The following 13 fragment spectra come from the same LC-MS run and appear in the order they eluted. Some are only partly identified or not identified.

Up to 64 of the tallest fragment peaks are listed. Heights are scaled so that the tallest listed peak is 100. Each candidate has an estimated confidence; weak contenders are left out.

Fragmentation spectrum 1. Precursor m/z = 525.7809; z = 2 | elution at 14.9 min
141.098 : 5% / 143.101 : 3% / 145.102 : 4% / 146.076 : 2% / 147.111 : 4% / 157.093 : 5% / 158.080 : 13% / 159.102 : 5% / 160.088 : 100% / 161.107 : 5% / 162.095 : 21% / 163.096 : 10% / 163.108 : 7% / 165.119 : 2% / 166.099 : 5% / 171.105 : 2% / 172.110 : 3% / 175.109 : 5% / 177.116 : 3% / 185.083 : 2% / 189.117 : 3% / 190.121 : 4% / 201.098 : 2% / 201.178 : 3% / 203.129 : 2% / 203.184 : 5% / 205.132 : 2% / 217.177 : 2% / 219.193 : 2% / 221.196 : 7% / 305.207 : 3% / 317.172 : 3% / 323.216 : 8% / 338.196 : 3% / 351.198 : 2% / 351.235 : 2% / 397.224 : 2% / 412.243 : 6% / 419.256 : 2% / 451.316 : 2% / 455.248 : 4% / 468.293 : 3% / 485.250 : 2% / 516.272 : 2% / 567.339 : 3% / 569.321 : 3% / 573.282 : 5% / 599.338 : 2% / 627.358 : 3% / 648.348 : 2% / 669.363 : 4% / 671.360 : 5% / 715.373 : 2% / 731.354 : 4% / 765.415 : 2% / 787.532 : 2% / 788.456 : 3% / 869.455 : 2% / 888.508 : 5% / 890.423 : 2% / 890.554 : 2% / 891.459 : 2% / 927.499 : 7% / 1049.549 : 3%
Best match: no confident match

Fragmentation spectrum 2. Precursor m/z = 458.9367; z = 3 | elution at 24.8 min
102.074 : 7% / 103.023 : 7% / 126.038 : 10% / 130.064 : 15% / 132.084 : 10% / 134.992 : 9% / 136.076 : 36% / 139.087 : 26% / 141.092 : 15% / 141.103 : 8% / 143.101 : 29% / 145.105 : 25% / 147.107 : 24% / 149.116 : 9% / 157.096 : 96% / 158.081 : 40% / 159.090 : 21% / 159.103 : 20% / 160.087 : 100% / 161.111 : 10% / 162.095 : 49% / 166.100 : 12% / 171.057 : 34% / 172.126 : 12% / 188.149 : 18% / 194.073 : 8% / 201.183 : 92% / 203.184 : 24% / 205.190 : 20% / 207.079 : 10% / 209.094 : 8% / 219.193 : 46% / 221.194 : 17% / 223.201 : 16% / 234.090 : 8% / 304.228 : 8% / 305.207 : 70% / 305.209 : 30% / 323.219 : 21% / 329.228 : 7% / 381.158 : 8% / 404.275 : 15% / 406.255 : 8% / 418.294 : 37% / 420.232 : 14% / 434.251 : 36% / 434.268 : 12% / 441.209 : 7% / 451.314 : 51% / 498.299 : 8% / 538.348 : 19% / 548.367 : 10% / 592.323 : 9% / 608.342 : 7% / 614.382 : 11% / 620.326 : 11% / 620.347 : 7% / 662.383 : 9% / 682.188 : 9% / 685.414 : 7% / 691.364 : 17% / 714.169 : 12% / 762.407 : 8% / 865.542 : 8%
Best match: not identified

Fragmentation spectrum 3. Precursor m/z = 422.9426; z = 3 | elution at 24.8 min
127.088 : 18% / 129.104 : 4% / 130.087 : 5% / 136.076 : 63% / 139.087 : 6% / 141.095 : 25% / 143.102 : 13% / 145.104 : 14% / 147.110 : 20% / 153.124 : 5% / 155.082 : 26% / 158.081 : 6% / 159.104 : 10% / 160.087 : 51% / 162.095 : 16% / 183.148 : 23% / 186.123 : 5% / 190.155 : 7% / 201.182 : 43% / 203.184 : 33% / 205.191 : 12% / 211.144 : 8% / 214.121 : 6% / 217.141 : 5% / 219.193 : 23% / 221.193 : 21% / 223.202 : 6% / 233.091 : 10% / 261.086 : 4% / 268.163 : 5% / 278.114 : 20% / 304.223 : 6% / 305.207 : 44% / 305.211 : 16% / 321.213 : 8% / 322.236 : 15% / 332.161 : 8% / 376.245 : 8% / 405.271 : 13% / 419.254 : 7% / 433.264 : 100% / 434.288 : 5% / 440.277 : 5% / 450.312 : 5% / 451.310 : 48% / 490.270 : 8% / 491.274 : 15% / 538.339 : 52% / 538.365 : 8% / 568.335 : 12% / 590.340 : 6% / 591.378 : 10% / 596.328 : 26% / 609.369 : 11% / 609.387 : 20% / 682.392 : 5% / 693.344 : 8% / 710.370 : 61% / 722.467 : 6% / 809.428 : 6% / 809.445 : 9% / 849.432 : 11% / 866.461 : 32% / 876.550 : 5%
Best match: no reliable match

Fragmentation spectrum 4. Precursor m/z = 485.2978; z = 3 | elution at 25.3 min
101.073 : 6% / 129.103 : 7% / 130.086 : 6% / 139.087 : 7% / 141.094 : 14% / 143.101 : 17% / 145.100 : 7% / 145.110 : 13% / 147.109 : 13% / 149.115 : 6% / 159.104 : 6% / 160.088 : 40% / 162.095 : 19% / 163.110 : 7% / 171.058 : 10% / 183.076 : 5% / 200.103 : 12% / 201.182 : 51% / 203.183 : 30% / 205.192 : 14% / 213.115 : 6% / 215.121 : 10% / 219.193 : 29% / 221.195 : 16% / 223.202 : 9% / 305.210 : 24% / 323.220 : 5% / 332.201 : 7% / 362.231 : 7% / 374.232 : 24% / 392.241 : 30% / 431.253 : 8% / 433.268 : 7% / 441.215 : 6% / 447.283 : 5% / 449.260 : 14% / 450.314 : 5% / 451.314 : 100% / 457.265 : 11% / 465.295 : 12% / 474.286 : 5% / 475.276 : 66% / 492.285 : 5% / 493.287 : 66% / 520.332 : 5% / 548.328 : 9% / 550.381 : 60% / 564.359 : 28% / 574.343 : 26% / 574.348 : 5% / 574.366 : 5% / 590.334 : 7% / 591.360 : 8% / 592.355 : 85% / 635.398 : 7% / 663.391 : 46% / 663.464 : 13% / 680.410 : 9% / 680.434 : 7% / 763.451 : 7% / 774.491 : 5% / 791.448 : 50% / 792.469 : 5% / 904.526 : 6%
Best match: no reliable match

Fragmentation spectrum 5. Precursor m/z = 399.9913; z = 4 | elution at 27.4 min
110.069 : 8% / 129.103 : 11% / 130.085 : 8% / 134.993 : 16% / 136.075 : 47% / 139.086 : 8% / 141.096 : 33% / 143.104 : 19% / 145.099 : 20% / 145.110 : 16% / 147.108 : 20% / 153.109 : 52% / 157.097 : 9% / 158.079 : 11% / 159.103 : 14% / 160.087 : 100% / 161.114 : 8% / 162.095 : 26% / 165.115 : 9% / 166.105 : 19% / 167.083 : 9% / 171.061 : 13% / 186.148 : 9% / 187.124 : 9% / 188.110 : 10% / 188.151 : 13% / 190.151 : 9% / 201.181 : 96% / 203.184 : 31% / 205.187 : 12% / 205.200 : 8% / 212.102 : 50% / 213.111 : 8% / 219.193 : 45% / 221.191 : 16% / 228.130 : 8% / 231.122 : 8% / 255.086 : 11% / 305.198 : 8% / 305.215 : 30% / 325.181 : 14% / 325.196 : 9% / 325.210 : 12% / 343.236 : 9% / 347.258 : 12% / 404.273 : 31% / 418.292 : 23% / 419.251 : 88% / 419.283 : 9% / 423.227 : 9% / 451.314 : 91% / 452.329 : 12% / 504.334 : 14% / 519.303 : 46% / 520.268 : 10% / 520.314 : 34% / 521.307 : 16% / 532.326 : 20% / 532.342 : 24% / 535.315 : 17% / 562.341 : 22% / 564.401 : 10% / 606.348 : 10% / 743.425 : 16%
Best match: [+304.2054]-VMAATPASLK[+304.2054]
P(correct): 35%
Other candidates: something else - 65%
Explained peaks: 404.273 -> b1; 451.314 -> y1; 535.315 -> b2; 564.401 -> y2; 606.348 -> b3

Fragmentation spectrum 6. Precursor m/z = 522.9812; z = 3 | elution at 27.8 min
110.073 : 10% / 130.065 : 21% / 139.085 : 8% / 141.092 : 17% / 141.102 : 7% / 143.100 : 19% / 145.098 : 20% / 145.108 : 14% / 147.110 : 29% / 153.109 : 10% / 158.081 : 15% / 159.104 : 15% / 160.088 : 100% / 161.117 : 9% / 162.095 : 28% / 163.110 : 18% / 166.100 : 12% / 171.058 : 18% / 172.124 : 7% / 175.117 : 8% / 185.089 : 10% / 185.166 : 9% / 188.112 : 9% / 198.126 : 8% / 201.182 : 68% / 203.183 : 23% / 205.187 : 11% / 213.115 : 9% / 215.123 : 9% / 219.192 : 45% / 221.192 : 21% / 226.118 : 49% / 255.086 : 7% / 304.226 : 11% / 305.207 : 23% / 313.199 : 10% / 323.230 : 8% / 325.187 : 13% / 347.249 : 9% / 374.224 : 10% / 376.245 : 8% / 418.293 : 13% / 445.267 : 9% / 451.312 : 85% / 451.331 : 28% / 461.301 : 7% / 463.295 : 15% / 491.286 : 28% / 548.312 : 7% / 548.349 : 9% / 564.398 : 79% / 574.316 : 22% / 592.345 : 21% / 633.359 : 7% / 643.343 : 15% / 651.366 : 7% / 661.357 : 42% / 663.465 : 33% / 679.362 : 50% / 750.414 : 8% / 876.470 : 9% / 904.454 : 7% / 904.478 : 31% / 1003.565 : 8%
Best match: [+304.2054]-WTSPQVIK[+304.2054]
P(correct): 85%
Other candidates: something else - 15%
Calculated monoisotopic mass: 1565.9391 Da
Explained peaks: 325.187 -> int PQV; 451.312 -> y1; 463.295 -> a1; 491.286 -> b1; 564.398 -> y2; 574.316 -> b2-H2O; 592.345 -> b2; 651.366 -> a3; 661.357 -> b3-H2O; 663.465 -> y3; 679.362 -> b3; 904.478 -> b5; 1003.565 -> b6

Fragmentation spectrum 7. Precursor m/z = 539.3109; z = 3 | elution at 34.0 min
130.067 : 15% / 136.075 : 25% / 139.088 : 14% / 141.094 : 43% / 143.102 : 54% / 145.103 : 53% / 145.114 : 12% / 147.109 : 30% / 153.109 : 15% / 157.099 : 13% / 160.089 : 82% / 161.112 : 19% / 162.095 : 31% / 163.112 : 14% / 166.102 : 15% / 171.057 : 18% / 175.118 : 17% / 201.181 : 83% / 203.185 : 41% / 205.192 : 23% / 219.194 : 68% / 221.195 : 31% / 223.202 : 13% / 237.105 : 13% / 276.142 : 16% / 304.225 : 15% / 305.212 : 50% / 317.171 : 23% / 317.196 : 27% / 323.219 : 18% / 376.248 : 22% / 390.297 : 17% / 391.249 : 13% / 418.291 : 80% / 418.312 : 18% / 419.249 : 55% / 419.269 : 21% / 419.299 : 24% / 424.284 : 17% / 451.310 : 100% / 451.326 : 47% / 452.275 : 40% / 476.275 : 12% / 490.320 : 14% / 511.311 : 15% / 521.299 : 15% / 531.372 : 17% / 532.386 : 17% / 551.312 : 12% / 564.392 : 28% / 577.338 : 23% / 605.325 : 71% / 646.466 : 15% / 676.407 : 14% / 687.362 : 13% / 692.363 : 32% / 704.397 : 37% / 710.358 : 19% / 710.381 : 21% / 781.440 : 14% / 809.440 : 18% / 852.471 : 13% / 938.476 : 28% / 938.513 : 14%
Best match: none found

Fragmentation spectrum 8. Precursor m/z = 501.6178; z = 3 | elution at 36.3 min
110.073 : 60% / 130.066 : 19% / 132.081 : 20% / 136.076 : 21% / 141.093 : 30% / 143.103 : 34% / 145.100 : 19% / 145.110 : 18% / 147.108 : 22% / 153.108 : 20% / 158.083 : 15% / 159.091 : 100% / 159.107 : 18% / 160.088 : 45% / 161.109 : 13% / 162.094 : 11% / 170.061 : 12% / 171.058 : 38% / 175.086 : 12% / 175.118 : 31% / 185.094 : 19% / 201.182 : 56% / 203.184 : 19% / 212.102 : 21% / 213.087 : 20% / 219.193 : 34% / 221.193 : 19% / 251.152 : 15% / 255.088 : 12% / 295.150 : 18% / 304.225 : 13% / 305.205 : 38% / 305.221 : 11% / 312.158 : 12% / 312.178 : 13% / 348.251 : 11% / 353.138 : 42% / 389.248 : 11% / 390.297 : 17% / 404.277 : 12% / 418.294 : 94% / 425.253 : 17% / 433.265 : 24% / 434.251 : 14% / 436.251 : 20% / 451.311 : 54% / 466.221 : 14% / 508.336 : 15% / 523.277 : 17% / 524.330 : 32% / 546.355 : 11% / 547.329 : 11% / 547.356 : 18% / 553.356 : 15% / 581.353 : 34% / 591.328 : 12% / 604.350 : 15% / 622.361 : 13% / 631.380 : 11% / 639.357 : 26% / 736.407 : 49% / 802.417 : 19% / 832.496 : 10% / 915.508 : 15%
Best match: [+304.2054]-IYWPDVIHR
P(correct): 90%
Other candidates: nothing close
Calculated monoisotopic mass: 1501.8348 Da
Explained peaks: 110.073 -> Imm-H; 136.076 -> Imm-Y; 159.091 -> Imm-W; 175.118 -> y1; 295.150 -> y2-NH3; 312.178 -> y2; 390.297 -> a1; 418.294 -> b1; 524.330 -> y4; 553.356 -> a2; 581.353 -> b2; 639.357 -> y5; 736.407 -> y6

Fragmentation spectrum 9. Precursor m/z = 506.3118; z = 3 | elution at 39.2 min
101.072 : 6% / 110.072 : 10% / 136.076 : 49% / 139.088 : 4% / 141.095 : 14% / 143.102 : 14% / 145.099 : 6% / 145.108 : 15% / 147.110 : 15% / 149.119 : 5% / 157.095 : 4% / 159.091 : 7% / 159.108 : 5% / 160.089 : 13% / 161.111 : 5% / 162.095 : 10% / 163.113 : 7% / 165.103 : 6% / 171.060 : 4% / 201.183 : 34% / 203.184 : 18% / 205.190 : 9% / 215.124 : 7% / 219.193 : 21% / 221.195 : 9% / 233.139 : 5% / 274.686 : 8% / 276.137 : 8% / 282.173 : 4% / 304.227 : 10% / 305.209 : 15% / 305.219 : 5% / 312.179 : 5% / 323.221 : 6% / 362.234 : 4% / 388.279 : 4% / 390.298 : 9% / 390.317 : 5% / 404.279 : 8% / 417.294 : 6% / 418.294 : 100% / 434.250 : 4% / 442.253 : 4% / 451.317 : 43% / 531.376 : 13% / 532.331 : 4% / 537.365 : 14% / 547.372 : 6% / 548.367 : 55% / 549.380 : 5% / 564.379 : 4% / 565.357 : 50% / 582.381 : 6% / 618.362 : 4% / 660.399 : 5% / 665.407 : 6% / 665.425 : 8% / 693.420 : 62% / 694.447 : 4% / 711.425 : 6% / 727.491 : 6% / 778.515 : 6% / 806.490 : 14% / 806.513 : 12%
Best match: [+304.2054]-LFQLYPK[+304.2054]
P(correct): 75%
Other candidates: something else - 25%
Explained peaks: 101.072 -> Imm-Q; 136.076 -> Imm-Y; 274.686 -> y2^2; 305.209 -> cleaved tag; 390.298 -> a1; 418.294 -> b1; 451.317 -> y1; 537.365 -> a2; 548.367 -> y2; 565.357 -> b2; 665.425 -> a3; 693.420 -> b3; 711.425 -> y3; 806.513 -> b4

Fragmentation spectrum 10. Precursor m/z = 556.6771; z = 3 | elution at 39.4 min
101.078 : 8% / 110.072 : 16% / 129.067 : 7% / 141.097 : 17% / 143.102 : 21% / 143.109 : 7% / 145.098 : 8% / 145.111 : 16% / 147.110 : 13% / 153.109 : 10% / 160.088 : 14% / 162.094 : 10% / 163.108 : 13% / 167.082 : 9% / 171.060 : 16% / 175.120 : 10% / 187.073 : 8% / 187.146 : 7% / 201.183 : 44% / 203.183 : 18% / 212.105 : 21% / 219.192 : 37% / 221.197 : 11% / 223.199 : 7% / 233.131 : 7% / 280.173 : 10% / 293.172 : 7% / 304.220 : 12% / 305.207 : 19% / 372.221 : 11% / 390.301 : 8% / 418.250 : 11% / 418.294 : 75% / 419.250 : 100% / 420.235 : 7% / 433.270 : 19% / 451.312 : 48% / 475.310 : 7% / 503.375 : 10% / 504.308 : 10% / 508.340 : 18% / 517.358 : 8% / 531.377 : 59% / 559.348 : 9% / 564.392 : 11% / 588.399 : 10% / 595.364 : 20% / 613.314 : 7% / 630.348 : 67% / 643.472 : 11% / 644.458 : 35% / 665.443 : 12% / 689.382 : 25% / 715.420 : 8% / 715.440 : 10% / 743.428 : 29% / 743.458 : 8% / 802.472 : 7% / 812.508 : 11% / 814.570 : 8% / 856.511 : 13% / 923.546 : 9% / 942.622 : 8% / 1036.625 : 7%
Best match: [+304.2054]-NPNLLFTLK[+304.2054]
P(correct): 98%
Other candidates: nothing close
Calculated monoisotopic mass: 1667.0232 Da
Explained peaks: 305.207 -> cleaved tag; 419.250 -> b1; 451.312 -> y1; 564.392 -> y2; 613.314 -> b3-NH3; 630.348 -> b3; 665.443 -> y3; 743.428 -> b4; 812.508 -> y4; 856.511 -> b5

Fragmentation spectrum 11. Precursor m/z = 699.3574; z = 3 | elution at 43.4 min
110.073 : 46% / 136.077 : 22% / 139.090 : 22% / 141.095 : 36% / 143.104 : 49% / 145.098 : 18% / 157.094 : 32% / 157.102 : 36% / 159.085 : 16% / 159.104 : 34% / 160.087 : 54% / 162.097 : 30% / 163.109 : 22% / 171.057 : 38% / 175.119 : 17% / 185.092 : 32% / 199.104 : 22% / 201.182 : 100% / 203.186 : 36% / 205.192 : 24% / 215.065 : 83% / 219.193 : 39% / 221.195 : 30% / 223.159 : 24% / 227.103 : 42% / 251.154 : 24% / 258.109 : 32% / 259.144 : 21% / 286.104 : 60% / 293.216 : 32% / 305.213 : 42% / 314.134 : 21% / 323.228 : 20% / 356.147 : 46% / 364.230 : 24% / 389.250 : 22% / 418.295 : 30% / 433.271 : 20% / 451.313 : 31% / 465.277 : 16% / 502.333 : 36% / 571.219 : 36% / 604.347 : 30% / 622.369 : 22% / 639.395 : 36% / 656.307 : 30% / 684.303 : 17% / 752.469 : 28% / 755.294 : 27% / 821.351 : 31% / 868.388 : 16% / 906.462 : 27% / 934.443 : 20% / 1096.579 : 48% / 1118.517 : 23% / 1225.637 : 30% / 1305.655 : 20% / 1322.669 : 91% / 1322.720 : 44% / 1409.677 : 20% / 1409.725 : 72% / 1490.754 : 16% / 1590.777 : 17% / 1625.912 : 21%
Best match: none found

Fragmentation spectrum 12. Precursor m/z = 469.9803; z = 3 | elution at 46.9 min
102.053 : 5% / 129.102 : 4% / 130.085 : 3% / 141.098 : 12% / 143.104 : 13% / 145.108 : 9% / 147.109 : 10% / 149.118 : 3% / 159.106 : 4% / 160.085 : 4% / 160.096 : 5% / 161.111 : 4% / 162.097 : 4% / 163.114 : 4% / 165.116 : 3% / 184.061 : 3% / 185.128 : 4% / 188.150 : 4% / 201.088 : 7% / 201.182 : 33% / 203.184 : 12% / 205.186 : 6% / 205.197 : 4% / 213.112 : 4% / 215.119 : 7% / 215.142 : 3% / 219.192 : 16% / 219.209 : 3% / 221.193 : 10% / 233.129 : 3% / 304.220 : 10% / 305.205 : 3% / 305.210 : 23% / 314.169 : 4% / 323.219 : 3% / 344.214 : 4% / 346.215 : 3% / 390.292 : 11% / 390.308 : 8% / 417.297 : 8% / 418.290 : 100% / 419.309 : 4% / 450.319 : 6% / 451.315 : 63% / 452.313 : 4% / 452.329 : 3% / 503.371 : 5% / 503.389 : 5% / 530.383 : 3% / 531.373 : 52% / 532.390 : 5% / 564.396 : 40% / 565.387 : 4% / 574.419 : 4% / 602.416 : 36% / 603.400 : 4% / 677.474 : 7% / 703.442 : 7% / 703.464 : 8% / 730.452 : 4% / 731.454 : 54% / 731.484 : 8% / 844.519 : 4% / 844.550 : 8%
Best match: [+304.2054]-LLAEILK[+304.2054]
P(correct): 85%
Other candidates: something else - 15%
Calculated monoisotopic mass: 1406.9322 Da
Explained peaks: 102.053 -> Imm-E; 185.128 -> int LA; 305.210 -> cleaved tag; 314.169 -> int LAE; 390.308 -> a1; 418.290 -> b1; 451.315 -> y1; 503.389 -> a2; 531.373 -> b2; 564.396 -> y2; 574.419 -> a3; 602.416 -> b3; 677.474 -> y3; 731.454 -> b4; 844.550 -> b5

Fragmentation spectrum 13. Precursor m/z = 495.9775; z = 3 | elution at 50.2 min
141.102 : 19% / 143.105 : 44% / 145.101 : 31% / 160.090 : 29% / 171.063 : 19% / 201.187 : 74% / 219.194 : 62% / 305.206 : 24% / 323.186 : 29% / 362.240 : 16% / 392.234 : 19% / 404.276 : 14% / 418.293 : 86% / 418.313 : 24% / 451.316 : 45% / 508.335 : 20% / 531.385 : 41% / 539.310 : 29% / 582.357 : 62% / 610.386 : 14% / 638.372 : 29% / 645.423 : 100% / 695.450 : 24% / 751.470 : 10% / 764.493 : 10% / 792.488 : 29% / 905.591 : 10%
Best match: unassigned

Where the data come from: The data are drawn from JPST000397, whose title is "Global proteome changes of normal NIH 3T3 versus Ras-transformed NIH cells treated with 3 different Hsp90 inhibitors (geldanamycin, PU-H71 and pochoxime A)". The sample derives from Mus musculus. Conditions of this sample: material: cultured fibroblast cells; time: 24 h treatment; medium: DMEM with 10% fetal bovine serum; mixed in run: normal NIH-3T3 and Ras-transformed NIH-3T3 cells treated with vehicle (DMSO), geldanamycin, PU-H71 or pochoxime A. Digestion protease: trypsin. These spectra were measured on TripleTOF 5600.